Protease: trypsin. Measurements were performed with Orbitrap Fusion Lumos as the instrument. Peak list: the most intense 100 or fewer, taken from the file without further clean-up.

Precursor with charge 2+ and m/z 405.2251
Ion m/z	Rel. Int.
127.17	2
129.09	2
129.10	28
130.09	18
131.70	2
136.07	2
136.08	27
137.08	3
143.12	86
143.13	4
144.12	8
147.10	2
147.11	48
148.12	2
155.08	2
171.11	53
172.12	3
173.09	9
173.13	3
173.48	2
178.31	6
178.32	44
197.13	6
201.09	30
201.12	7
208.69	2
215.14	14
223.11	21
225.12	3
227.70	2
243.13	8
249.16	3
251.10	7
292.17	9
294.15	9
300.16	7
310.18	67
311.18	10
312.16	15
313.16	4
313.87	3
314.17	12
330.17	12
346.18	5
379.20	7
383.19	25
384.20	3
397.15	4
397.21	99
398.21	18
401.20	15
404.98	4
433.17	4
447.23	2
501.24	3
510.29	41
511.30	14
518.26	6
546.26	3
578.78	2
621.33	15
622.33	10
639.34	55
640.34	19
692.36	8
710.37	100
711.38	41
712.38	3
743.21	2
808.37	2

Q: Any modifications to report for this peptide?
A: No reportable modification.

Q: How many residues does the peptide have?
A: Peptide length = 7 residues.

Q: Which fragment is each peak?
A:
ion	m/z
y1 +K	147.11
y2 +Y	310.18
y3 +S	397.21
y4 +I	510.29
y5 +E	639.34
y6 +A	710.37
b2 +VA	171.11
b3 +E	300.16
y1-H2O	129.10
y1-NH3	130.09
y2-H2O	292.17
y3-H2O	379.20
y5-H2O	621.33
y6-H2O	692.36
a2	143.12
internal AE-CO	173.09
internal IS-CO	173.13
internal AE	201.09
internal IS	201.12
internal EI-CO	215.14
internal SY-CO	223.11
internal EI-H2O	225.12
internal EI	243.13
internal SY	251.10
internal EIS-H2O	312.16
internal AEI	314.17
internal EIS	330.17
internal AEIS	401.20
immonium Y	136.08
immonium Y isotope	137.08
a2 isotope	144.12
y1 isotope	148.12
b2 isotope	172.12
y2 isotope	311.18
internal EIS-H2O isotope	313.16
y3 isotope	398.21
y4 isotope	511.30
y5-H2O isotope	622.33
y5 isotope	640.34
y6 isotope	711.38
y6 2nd isotope	712.38

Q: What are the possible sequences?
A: VAEISYK, secure

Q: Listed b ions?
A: b2 and b3.